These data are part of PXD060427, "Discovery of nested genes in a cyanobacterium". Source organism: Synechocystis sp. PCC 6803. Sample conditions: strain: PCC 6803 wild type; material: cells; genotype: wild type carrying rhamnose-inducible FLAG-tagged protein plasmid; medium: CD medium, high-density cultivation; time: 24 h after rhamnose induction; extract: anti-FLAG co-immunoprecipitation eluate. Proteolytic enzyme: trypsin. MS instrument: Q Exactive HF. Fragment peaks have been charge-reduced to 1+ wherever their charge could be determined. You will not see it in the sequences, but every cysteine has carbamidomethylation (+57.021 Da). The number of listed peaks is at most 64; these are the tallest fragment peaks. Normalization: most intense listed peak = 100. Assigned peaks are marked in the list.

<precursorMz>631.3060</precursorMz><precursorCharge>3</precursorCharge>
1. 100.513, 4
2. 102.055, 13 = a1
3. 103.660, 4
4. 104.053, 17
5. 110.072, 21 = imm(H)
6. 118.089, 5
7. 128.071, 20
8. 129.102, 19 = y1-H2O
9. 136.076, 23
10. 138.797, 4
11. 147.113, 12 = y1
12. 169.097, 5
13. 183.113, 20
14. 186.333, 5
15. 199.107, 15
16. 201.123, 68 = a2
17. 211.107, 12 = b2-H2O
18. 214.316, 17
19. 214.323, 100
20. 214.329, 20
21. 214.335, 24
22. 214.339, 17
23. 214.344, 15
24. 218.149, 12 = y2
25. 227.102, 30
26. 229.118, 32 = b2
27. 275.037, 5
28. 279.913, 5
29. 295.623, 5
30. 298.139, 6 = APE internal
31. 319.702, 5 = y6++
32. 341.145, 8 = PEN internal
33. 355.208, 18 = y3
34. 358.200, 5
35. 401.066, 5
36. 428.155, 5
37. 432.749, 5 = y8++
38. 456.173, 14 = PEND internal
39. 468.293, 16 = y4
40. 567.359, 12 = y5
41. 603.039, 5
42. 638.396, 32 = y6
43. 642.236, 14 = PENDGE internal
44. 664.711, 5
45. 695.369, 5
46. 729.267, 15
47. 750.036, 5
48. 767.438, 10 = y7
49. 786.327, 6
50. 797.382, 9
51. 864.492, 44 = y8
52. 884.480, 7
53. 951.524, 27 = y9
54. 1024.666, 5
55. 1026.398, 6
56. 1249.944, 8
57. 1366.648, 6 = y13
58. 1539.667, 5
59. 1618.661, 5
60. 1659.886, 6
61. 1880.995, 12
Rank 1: EVAPENDGESPEAVIHAK
Match probability: 99%
Alternative assignments: none found
Formula: C80H126N22O31
Precursor error: +0.1 ppm
Share of listed intensity explained: 46%
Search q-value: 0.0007
Taxon: Synechocystis sp.
Measured neutral mass: 1890.896 Da
Stretches of unproven order: E1-V2, A3-E5, N6-E9